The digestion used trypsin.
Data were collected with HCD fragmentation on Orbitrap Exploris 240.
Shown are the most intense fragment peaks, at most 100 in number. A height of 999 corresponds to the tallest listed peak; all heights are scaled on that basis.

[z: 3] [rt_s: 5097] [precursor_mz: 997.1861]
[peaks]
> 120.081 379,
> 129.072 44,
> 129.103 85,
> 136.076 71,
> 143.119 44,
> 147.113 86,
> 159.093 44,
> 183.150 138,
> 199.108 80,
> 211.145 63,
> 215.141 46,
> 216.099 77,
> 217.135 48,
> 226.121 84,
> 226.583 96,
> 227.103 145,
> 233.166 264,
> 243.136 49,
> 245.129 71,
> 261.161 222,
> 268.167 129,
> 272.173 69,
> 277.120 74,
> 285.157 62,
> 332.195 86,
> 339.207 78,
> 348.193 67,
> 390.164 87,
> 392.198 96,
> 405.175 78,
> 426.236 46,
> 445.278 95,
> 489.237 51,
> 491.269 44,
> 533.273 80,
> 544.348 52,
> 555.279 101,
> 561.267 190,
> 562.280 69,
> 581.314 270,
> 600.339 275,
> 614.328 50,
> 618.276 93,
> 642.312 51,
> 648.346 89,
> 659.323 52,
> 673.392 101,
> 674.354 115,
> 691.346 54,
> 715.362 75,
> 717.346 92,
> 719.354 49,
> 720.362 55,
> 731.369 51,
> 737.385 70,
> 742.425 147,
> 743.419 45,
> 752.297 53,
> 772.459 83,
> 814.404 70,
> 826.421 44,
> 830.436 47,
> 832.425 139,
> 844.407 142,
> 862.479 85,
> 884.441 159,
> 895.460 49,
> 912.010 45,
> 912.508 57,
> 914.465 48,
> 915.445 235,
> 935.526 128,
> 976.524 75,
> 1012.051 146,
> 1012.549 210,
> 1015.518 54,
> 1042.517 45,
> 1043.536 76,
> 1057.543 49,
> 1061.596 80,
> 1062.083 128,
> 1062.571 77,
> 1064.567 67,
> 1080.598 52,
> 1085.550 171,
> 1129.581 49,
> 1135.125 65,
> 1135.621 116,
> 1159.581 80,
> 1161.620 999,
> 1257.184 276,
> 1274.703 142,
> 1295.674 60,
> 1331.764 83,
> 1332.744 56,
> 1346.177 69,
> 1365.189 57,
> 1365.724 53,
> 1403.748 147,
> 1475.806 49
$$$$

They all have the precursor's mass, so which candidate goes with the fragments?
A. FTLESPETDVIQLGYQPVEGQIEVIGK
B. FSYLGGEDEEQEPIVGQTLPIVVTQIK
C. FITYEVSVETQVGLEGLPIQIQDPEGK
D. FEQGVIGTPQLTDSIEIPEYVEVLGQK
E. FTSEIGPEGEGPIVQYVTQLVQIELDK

Option D: FEQGVIGTPQLTDSIEIPEYVEVLGQK.

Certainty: 0.99
Fragment matches:
120.081 imm. F
129.103 y1-H2O
136.076 imm. Y
147.113 y1
277.120 b2
285.157 int(QGV)
332.195 y3
339.207 int(PQL)
405.175 b3
445.278 y4
489.237 int(PEYV)
533.273 a5
544.348 y5
555.279 int(PQLTD)
561.267 b5
581.314 y10++
618.276 int(PEYVE)
642.312 int(PQLTDS)
673.392 y6
674.354 b6
717.346 int(PEYVEV)
731.369 b7
772.459 y7
832.425 b8
935.526 y8
1057.543 b10
1064.567 y9
1161.620 y10
1274.703 y11
1403.748 y12